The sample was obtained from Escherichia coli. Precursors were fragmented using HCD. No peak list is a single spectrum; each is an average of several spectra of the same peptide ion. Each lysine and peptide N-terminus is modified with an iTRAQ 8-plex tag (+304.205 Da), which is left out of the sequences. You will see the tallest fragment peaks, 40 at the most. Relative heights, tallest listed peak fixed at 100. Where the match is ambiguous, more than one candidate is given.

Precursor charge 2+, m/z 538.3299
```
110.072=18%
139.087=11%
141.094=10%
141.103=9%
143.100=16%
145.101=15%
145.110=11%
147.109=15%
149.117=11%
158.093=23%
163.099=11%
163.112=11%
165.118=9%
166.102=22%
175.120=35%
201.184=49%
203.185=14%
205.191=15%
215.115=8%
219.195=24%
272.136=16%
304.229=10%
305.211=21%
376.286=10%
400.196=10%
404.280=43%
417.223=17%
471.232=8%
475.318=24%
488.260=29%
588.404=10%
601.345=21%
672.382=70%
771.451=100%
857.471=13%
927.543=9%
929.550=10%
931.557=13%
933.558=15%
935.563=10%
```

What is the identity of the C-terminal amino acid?
R = arginine.

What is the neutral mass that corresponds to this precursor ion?
By the relation M = (m/z − 1.00728) × 2, M is 1074.645 Da.

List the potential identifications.
#1 VAIAGAGGR (confidence 0.99)

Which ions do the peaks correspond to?
175.120: y1 +R
417.223: y5
488.260: y6 +A
601.345: y7 +I
672.382: y8 +A
404.280: b1 +V
475.318: b2 +A
588.404: b3 +I
158.093: y1-NH3
215.115: y2-NH3
272.136: y3-NH3
400.196: y5-NH3
471.232: y6-NH3
376.286: a1
305.211: whole tag

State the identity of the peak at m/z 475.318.
That peak, m/z 475.318, is b2: the first 2 residues (VA), charge 1+.

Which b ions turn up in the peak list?
b1, b2 and b3.